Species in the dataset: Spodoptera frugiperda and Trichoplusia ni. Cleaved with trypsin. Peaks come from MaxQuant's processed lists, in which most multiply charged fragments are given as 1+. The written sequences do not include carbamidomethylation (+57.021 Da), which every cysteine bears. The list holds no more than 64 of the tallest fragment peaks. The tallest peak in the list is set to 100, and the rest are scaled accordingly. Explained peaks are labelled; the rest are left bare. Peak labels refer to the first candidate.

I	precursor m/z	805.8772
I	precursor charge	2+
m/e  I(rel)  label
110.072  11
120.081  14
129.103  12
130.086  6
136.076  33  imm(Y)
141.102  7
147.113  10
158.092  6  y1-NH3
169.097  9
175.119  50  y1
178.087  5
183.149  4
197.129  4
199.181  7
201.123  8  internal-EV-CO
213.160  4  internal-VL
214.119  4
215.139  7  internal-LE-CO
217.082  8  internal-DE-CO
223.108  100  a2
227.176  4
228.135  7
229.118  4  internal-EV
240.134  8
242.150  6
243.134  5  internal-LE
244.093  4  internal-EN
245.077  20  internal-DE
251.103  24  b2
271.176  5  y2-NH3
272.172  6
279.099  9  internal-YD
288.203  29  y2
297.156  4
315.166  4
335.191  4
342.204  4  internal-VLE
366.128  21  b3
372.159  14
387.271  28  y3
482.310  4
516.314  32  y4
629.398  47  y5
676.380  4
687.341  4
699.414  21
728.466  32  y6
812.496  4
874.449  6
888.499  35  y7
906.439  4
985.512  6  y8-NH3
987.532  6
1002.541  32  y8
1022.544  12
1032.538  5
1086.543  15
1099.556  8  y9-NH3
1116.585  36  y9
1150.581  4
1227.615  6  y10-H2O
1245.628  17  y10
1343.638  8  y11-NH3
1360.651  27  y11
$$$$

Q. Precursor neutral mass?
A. With 1.00728 as the proton mass, (m/z − 1.00728) × 2 = 1609.740 Da.

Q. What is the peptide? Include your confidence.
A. SYDENNCVLEVLR - 99%

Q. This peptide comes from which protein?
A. Uncharacterized protein LOC118273926 (LOC118273926, A0A9R0ENP6, Spodoptera frugiperda), residues 1051 to 1063 (other genes whose proteins hold it: 1).